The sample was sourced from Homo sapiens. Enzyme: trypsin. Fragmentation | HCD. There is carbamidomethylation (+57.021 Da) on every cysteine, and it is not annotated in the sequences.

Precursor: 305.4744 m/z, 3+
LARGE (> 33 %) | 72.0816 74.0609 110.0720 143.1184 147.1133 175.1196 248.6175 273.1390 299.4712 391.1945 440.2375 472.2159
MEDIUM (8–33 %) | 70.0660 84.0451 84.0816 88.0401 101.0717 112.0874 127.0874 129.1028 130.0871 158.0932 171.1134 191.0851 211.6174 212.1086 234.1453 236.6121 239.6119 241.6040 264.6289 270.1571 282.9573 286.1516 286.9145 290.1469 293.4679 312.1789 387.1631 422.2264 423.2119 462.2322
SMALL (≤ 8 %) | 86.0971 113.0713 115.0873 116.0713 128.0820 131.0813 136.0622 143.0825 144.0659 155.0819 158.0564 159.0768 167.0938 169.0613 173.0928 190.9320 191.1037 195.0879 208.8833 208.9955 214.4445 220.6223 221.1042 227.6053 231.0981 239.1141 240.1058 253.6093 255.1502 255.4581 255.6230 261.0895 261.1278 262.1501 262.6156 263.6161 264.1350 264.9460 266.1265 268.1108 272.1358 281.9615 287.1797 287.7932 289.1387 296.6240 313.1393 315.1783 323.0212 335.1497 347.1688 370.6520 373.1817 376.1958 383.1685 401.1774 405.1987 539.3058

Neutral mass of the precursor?
913.401 Da, the result of (m/z minus 1.00728) times 3.

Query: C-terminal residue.
R (arginine).

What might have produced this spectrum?
1. DRDHTDR	99%

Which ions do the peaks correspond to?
[(175.1196, "y1"), (74.0609, "immonium T"), (391.1945, "y3"), (110.0720, "immonium H"), (299.4712, "precursor-H2O+++"), (290.1469, "y2"), (112.0874, "immonium R-NH3"), (387.1631, "b3"), (88.0401, "a1"), (264.6289, "y4++"), (158.0932, "y1-NH3"), (253.6093, "b4-H2O++"), (262.6156, "b4++"), (272.1358, "b2"), (313.1393, "b5++"), (255.6230, "y4-H2O++"), (373.1817, "y3-H2O"), (370.6520, "b6++")]

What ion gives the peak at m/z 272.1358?
m/z: 272.1358 | Ion: b2 | Description: the first 2 residues (DR), charge 1+

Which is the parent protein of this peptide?
PHD finger protein 3 (PHF3, Q92576), residues 2028 to 2034.